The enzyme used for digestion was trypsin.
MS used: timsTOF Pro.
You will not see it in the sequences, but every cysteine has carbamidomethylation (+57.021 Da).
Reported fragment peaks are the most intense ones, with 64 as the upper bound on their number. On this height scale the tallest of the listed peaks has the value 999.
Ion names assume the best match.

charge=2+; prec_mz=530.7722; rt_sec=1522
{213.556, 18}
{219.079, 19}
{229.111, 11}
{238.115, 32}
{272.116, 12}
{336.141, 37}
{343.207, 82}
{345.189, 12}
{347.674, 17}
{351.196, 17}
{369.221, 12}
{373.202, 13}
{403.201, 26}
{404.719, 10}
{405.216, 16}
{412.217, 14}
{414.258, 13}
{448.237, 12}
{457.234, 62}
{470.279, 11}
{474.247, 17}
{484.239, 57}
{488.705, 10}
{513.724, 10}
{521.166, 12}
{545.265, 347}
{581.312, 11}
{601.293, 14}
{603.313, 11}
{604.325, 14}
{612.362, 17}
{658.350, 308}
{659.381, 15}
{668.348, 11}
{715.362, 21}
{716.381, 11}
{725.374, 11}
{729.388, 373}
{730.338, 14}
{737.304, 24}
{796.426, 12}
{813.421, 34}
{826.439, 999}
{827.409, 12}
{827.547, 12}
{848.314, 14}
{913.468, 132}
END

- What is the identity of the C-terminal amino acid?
  R (arginine).

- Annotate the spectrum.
  826.439 y8+; 729.388 y7+; 545.265 y5+; 658.350 y6+; 913.468 y9+; 343.207 y3+; 457.234 y9++; 484.239 int PALSD; 403.201 b4+; 405.216 y8-NH3++; 448.237 y9-H2O++; 603.313 b6+; 404.719 y8-H2O++

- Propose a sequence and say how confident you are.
  FSPALSDAPR - 0.99